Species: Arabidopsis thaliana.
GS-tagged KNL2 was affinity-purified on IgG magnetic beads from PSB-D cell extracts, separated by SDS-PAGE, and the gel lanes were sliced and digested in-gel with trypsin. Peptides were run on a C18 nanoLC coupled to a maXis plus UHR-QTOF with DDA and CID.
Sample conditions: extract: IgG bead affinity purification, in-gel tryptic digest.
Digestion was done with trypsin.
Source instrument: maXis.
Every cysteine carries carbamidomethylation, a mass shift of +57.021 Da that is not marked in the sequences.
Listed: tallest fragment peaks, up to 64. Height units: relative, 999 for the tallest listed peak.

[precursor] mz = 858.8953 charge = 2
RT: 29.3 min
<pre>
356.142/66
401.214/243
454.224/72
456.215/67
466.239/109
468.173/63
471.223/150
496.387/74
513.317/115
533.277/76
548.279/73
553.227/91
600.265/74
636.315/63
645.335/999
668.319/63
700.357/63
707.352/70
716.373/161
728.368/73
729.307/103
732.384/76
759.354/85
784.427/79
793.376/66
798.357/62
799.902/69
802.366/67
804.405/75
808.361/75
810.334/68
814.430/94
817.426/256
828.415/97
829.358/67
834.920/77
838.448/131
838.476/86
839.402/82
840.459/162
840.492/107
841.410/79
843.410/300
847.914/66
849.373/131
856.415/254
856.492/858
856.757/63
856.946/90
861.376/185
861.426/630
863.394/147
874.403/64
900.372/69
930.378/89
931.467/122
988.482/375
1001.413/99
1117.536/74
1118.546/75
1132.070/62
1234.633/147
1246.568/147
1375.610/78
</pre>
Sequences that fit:
  AAAQEEEGNTAPFPER (very strong)
PTMs: none | Elemental formula: C72H109N21O28 | Intensity explained: 36% | Bond coverage: 10 of 15 | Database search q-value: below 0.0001 | Order taken from the database: A1-Q4, P14-R16
Assignments:
645.335: y5
988.482: y9
817.426: y7
401.214: y3
716.373: y6
471.223: b5
1246.568: y11
931.467: y8
466.239: y8++
729.307: b7
1001.413: b10
1375.610: y12
1118.546: y10 13C
600.265: b6
1117.536: y10
548.279: y4
900.372: b9